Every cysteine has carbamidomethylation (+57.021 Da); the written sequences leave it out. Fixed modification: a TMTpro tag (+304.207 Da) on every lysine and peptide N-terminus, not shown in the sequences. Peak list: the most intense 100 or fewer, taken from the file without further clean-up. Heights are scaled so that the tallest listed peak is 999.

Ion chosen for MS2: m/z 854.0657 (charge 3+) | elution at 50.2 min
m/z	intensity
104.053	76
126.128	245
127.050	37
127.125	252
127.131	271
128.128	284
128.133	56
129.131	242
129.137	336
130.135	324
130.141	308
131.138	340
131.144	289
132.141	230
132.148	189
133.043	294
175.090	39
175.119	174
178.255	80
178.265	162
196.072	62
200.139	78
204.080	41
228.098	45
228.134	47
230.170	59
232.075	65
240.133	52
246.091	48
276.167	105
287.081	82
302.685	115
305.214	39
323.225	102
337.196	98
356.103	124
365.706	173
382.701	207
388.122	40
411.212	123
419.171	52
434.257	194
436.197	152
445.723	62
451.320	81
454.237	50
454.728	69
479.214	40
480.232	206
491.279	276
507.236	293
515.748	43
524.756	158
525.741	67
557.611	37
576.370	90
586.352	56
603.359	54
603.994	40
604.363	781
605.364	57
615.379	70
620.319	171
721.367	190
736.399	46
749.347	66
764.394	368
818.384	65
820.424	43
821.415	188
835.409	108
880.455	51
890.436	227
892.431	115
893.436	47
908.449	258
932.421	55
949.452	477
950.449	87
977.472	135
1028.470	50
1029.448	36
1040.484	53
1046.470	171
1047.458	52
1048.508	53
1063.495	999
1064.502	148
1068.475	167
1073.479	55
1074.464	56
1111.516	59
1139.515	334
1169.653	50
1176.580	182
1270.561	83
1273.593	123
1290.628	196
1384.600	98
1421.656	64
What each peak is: 175.119 y1; 276.167 y2; 436.197 y3; 507.236 y4; 620.319 y5; 721.367 y6; 835.409 y7; 892.431 y8; 949.452 y9; 1063.495 y10; 1176.580 y11; 1290.628 y12; 1421.656 y13; 434.257 b1; 491.279 b2; 604.363 b3; 764.394 b4; 821.415 b5; 908.449 b6; 1068.475 b7; 1139.515 b8; 1270.561 b9; 1384.600 b10; 419.171 y3-17; 818.384 y7-17; 932.421 y9-17; 1046.470 y10-17; 1273.593 y12-17; 586.352 b3-18; 890.436 b6-18; 576.370 a3; 736.399 a4; 880.455 a6; 1040.484 a7; 1111.516 a8; 200.139 int(NI-28); 204.080 int(CA-28); 228.134 int(NI); 232.075 int(CA); 246.091 int(MN); 104.053 imm. M; 133.043 imm. C(cam); 305.214 tag ion; 126.128 tag reporter; 127.125 tag reporter; 127.131 tag reporter; 128.128 tag reporter; 128.133 tag reporter; 129.131 tag reporter; 129.137 tag reporter; 130.135 tag reporter; 130.141 tag reporter; 131.138 tag reporter; 131.144 tag reporter; 132.141 tag reporter; 132.148 tag reporter; 605.364 b3 iso1; 893.436 y8 iso1; 950.449 y9 iso1; 1064.502 y10 iso1
Suggested sequence: EGICGSCAMNINGGNTLACTR
Assignment confidence: near certain
Close rivals: none close
Calculated monoisotopic mass: 2559.1623 Da | Precursor error: +5.1 ppm | Explained intensity: 78% | Taxon: Mus musculus | Order not fixed by the main ion series: none

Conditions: In terms of species, the sample is from Mus musculus. Conditions of this sample: material: heart. Peptides were produced with trypsin as the protease. Instrument: Orbitrap Fusion Lumos; fragmentation: HCD.